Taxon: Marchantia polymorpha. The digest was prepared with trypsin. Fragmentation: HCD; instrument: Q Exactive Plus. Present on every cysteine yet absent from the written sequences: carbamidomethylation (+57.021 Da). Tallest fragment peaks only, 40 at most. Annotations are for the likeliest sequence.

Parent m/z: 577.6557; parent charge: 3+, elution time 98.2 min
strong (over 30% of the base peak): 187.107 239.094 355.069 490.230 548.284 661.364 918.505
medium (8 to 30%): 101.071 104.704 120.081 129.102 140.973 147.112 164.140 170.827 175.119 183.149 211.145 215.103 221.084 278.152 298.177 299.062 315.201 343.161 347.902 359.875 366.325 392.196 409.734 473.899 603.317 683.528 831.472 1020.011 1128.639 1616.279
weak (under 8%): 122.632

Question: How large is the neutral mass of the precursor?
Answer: From (m/z − 1.00728) × 3 we get 1729.945 Da.

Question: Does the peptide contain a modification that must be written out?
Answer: No modifications to list.

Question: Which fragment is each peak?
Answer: y1 = 147.112, y2 = 278.152, y3 = 392.196, y5 = 548.284, y6 = 661.364, y8 = 831.472, y9 = 918.505, y11 = 1128.639, b2 = 215.103, b3 = 343.161, b4 = 490.230, b5 = 603.317, y1-H2O = 129.102, a2 = 187.107, int(LP-CO) = 183.149, int(LP) = 211.145, int(PIS) = 298.177, imm. Q = 101.071, imm. F = 120.081

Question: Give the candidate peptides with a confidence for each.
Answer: DVQFLPISGLLGVNMK
How sure: 99%

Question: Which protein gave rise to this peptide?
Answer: Tr-type G domain-containing protein (Mp_1g00820, A0AAF6AK27), residues 374 to 389; the same sequence is also encoded elsewhere (other genes: 1).

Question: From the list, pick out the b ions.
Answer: b2, b3, b4 and b5.

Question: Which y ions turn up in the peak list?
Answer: y1, y2, y3, y5, y6, y8, y9 and y11.